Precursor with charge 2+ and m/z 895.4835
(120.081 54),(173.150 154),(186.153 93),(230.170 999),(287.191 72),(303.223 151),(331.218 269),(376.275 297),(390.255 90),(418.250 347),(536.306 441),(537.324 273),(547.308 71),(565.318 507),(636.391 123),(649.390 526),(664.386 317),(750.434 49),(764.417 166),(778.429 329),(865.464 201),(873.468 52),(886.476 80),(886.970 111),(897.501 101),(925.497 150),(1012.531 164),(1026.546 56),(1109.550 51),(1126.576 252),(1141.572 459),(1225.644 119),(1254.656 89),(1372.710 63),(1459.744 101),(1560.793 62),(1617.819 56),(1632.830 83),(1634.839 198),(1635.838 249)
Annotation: [(120.081, "imm F"), (230.170, "whole tag"), (303.223, "a1"), (331.218, "b1"), (376.275, "y1"), (390.255, "a2"), (418.250, "b2"), (536.306, "y2"), (537.324, "a3"), (547.308, "b3-H2O"), (565.318, "b3"), (636.391, "a4"), (649.390, "y3"), (664.386, "b4"), (750.434, "a5"), (764.417, "y4"), (778.429, "b5"), (865.464, "y5"), (886.476, "p-H2O^2+"), (886.970, "p-NH3^2+"), (897.501, "a6"), (925.497, "b6"), (1012.531, "y6"), (1026.546, "b7"), (1109.550, "y7-NH3"), (1126.576, "y7"), (1141.572, "b8"), (1225.644, "y8"), (1254.656, "b9"), (1372.710, "y9"), (1459.744, "y10")]
Suggested sequence: [+229.1629]-TSFVNFTDIC[+57.0215]K[+229.1629] (confidence 99%)
Modified residues: a TMT 6/10/11-plex tag on the N-terminus, carbamidomethylation on C10 and a TMT 6/10/11-plex tag on K11
Monoisotopic mass: 1788.9486 Da
Intensity explained: 87%
Backbone bonds with an ion: 10 of 10
Source protein: Eukaryotic translation initiation factor 2 subunit 2 (Eif2s2, A6KI11)
Protein positions: 217-227
Observed mass: 1788.952 Da

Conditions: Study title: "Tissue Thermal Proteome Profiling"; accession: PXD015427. Sample species: Rattus norvegicus. Digestion of the proteins employed trypsin. Tandem mass spectra were obtained on Q Exactive by means of HCD fragmentation.